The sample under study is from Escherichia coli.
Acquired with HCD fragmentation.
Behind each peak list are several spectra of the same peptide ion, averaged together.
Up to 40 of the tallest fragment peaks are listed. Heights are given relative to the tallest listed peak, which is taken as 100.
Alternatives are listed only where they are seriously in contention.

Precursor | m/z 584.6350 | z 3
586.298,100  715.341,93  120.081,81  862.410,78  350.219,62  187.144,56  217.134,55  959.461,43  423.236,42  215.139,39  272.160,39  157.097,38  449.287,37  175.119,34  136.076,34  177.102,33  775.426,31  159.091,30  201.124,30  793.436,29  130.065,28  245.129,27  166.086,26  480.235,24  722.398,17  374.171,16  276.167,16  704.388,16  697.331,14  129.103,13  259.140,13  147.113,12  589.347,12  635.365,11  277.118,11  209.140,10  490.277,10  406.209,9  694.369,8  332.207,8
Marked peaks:
586.298 y4
715.341 y5
120.081 imm F
862.410 y6
350.219 b3
217.134 internal PF-CO
959.461 y7
423.236 y3
449.287 b4
175.119 y1
136.076 imm Y
775.426 b7-H2O
159.091 imm W
793.436 b7
245.129 internal PF
480.235 y7++
722.398 b6
374.171 internal PFE
276.167 y2
704.388 b6-H2O
697.331 y5-H2O
259.140 y2-NH3
635.365 b5
277.118 internal FE
406.209 y3-NH3
332.207 b3-H2O
Candidate peptides: {"LVHVWSAPFEYFTR": "almost certain"}
Modified residues: none
Theoretical neutral mass: 1750.8831 Da
Cleavages seen: 11 of 13
Protein's organism: Escherichia coli
Order taken from the database: L1-H3